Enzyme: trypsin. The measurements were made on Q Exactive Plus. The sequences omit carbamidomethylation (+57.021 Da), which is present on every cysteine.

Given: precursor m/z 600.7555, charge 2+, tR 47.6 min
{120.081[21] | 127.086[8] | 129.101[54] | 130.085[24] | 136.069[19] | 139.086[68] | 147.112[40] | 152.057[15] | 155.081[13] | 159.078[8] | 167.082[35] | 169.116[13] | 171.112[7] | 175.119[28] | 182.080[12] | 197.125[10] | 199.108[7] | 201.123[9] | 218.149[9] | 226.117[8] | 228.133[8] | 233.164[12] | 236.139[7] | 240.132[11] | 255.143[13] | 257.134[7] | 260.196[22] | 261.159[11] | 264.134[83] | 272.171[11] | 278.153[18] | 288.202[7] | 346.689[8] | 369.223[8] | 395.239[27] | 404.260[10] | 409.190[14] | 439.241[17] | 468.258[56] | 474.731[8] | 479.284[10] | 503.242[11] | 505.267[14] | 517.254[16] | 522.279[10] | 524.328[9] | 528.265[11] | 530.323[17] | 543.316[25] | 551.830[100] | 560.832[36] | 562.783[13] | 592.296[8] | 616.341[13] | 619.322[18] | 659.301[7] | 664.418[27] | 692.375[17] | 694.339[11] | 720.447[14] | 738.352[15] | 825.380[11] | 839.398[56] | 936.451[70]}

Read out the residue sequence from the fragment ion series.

Given a precursor m/z of 600.7555 and a charge of 2+, the neutral mass equals 1199.496 Da.

y ladder as read from the C-terminus, with water plus a proton (19.018) as the base:
y1 147.112: +128.094 = K
y2 278.153: +131.041 = M
y3 409.190: +131.037 = M
y4 522.279: +113.089 = L/I
y6 738.352: +216.073 = a gap that fits D + T, or E + S (order open)
y7 839.398: +101.046 = T
y8 936.451: +97.053 = P
Delta (MH+ - last y): 264.05 = an unassigned stretch

Reading, N- to C-terminus: <gap 264.05>PT<gap 216.073>LMMK (unresolved stretches are given as masses). I and L are not distinguished.

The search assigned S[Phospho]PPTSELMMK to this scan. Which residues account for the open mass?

264.05 = S[Phospho]P (calculated 264.051)
216.073 = SE (calculated 216.075)
Whole peptide: calculated 1199.497 Da, measured 1199.496.

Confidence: very high, 99%
Identified fragments: 129.101: y1-18, 130.085: y1-17, 147.112: y1, 167.082: b2-98, 264.134: b3-98, 278.153: y2, 409.190: y3, 517.254: y9^2+, 522.279: y4, 528.265: internal-PTSEL, 694.339: b7-98, 738.352: y6, 825.380: b8-98, 839.398: y7, 936.451: y8